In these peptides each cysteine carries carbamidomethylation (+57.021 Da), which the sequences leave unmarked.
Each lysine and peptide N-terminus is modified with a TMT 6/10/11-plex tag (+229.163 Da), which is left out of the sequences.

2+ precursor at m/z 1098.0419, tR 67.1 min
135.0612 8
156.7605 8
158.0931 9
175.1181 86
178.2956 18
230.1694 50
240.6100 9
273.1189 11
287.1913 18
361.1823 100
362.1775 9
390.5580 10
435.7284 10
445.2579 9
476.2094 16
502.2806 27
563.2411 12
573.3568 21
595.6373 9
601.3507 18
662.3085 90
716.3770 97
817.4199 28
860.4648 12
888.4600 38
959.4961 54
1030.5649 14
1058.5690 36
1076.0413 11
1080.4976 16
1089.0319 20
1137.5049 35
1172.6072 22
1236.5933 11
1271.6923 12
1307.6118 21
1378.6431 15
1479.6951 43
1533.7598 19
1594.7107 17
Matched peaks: 175.1181 (y1 +R), 361.1823 (y3 +AD), 476.2094 (y4 +N[+0.9840]), 563.2411 (y5 +S), 662.3085 (y6 +V), 1080.4976 (y10), 1137.5049 (y11 +G), 1236.5933 (y12 +V), 1307.6118 (y13 +A), 1378.6431 (y14 +A), 1479.6951 (y15 +T), 1594.7107 (y16 +D), 287.1913 (b1 +G), 445.2579 (b3 +TG), 502.2806 (b4 +G), 601.3507 (b5 +V), 716.3770 (b6 +D), 817.4199 (b7 +T), 888.4600 (b8 +A), 959.4961 (b9 +A), 1058.5690 (b10 +V), 1172.6072 (b12 +GG), 1271.6923 (b13 +V), 1533.7598 (b15 +FD), 158.0931 (y1-NH3), 273.1189 (y2-NH3), 573.3568 (a5), 860.4648 (a8), 1030.5649 (a10), 1089.0319 (prec-H2O 2+), 230.1694 (intact tag)
Potential peptides:
1) GTGGVDTAAVGGVFDVSN[+0.9840]ADR (confidence 99%)
Formula: C89[13C]4H148N25[15N]O35
Calculated monoisotopic mass: 2194.0705 Da
Precursor error: -0.6 ppm
Share of listed intensity explained: 91%
Backbone bonds with an ion: 17 of 20
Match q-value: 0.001
Observed mass: 2194.069 Da

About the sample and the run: Species in the dataset: Homo sapiens and Mus musculus. Experimental condition: method: TMT isobaric labelling, high pH reversed-phase fractionation, nanoLC-MS/MS DDA; fraction: fraction 7. Cleavage enzyme: trypsin. Frag. method: HCD.